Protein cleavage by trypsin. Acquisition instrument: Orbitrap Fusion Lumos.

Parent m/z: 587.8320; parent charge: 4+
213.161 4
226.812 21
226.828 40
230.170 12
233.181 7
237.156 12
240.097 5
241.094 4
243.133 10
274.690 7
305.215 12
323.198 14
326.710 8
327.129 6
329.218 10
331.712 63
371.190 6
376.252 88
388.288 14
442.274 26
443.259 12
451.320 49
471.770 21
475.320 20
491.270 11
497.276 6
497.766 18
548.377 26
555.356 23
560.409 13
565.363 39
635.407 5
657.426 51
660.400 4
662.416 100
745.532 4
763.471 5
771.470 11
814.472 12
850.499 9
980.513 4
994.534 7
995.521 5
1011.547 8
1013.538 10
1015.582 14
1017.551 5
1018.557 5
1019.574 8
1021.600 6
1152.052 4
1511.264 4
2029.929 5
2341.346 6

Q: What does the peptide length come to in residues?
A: Residues: 17.

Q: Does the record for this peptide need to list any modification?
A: Yes, specifically a TMTpro tag on the N-terminus and a TMTpro tag on K17.

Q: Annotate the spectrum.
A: 662.416 [y3], 376.252 [b1], 331.712 [y3^2], 657.426 [b4], 451.320 [y1], 565.363 [y2], 323.198 [y3-NH3^2], 305.215 [intact tag], 771.470 [b5], 243.133 [internal LE], 850.499 [y5], 1011.547 [b8-H2O], 371.190 [internal LEQ], 763.471 [y4], 213.161 [internal VL]

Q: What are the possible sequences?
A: {"[TMTpro]-APLANNGSVLEQSTPNK[TMTpro]": "very strong, 99%"}

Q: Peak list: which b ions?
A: b1, b4 and b5.